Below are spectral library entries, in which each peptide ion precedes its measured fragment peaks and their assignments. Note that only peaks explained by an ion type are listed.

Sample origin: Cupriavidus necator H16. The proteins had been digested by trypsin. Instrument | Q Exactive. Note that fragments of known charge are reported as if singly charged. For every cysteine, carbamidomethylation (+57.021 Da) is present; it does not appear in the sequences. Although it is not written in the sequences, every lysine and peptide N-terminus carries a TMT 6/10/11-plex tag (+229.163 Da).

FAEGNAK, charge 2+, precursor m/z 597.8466
102.056	2	E immonium
120.082	5	F immonium
230.172	77	cleaved tag
349.246	7	a1
376.278	26	y1
377.241	11	b1
447.315	6	y2
448.278	5	b2
549.324	2	a3
561.358	2	y3
577.320	6	b3
618.379	8	y4
720.388	7	a5
747.422	4	y5
748.382	4	b5
818.460	8	y6
1194.700	100	p
ID confidence: very high

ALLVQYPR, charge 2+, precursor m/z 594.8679
101.072	10	Q immonium
112.088	9	R-NH3 immonium
136.076	25	Y immonium
158.093	9	y1-NH3
175.120	23	y1
230.171	100	cleaved tag
255.146	25	y2-NH3
272.173	8	y2
273.214	10	a1
301.209	15	b1
386.298	6	a2
414.293	17	b2
418.210	4	y3-NH3
527.377	25	b3
626.445	21	b4
662.364	5	y5
726.507	3	a5
754.504	19	b5
775.447	6	y6
888.531	7	y7
917.568	5	b6
ID confidence: very high

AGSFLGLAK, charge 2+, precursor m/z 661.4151
120.082	6	F immonium
230.171	47	cleaved tag
273.214	7	a1
301.209	10	b1
358.231	3	b2
376.278	22	y1
417.268	3	a3
445.263	8	b3
447.315	14	y2
560.399	3	y3
564.336	6	a4
592.331	10	b4
617.420	12	y4
677.422	2	a5
705.415	7	b5
730.505	5	y5
762.437	10	b6
847.526	3	a7
875.521	8	b7
877.573	3	y6
946.557	4	b8
1021.628	5	y8
1321.828	100	p
ID confidence: very high

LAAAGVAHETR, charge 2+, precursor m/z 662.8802
110.072	17	H immonium
112.088	3	R-NH3 immonium
158.093	4	y1-NH3
175.120	17	y1
230.171	50	cleaved tag
259.142	2	y2-NH3
276.168	19	y2
315.261	11	a1
338.148	2	AHE internal
343.256	16	b1
386.299	2	a2
414.293	10	b2
485.331	8	b3
525.244	3	y4-NH3
542.271	2	y4
556.368	4	b4
613.307	3	y5
613.388	11	b5
684.464	3	a6
712.459	10	b6
769.401	3	y7
783.494	16	b7
840.431	5	y8
911.472	8	y9
920.554	10	b8
982.510	16	y10
1049.598	8	b9
1324.756	100	p
ID confidence: very high

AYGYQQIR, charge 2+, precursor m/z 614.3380
101.072	9	Q immonium
112.088	5	R-NH3 immonium
136.077	21	Y immonium
158.093	9	y1-NH3
175.120	29	y1
230.172	45	cleaved tag
271.177	4	y2-NH3
273.214	9	a1
288.205	3	y2
301.209	12	b1
416.264	2	y3
436.280	2	a2
464.273	4	b2
521.295	13	b3
656.363	5	a4
684.358	14	b4
764.409	5	y6
784.420	3	a5
812.417	10	b5
912.477	2	a6
927.469	9	y7
940.476	8	b6
1227.673	100	p
ID confidence: very high

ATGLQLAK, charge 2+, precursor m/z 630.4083
230.172	27	cleaved tag
273.214	6	a1
301.209	9	b1
374.262	1	a2
376.278	10	y1
402.258	4	b2
447.315	9	y2
459.278	6	b3
544.368	3	a4
560.400	6	y3
572.363	7	b4
672.427	2	a5
688.458	5	y4
700.422	11	b5
801.544	1	y5
813.506	6	b6
858.565	4	y6
884.542	4	b7
959.612	6	y7
1259.815	100	p
ID confidence: very high